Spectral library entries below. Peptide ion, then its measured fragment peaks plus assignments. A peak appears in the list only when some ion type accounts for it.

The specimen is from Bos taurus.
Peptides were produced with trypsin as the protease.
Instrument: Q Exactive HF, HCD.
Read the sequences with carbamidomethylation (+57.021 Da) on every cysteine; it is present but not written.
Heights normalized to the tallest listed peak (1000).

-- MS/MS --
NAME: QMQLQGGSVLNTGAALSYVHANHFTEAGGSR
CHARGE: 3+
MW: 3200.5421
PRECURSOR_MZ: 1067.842
m/z,Relative,label
175.119,467,y1
260.107,367,b2
371.138,1000,b3-NH3
388.165,603,b3
501.247,218,b4
677.319,221,y7
972.972,289,y19++
1062.182,435,p-NH3+++
1075.494,298,y10
1080.520,306,y21++
1137.057,276,y22++
1137.551,597,y22++ isotope
1146.535,406,y11
1258.622,259,y25++
1278.630,248,y26-NH3++
1283.584,644,y12
1287.142,651,y26++
1342.646,392,y27-NH3++
1382.657,228,y13
1632.771,272,y15
Est. probability: 90%